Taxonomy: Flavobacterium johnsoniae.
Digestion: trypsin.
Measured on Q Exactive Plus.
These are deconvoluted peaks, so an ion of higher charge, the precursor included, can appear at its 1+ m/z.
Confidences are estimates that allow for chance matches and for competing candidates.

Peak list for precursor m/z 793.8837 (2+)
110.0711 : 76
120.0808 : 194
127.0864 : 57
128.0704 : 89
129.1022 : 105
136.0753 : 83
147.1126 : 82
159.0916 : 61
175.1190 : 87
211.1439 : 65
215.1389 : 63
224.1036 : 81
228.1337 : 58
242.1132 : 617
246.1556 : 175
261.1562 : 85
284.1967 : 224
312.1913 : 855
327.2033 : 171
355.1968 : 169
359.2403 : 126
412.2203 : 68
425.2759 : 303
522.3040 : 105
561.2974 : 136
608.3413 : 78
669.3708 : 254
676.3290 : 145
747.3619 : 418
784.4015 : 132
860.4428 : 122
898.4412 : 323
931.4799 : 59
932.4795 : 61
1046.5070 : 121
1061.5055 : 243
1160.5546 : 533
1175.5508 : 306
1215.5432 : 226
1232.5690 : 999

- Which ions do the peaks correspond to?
  120.0808 is imm F, 128.0704 is b1, 136.0753 is imm Y, 175.1190 is y1, 224.1036 is b2-H2O, 228.1337 is int. NL, 242.1132 is b2, 246.1556 is y2, 327.2033 is a3, 355.1968 is b3, 359.2403 is y3, 412.2203 is b4, 522.3040 is y4, 669.3708 is y5, 784.4015 is y6, 898.4412 is y7, 1061.5055 is y8, 1175.5508 is y9, 1215.5432 is y10-NH3, 1232.5690 is y10

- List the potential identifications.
  - (+27.99)-VNLGNYNDFYIAR (90%)

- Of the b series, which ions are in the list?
  b1, b2, b3 and b4.

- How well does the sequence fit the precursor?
  The expected m/z is 793.8835, making the error +0.2 ppm.

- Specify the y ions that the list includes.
  y1, y2, y3, y4, y5, y6, y7, y8, y9 and y10.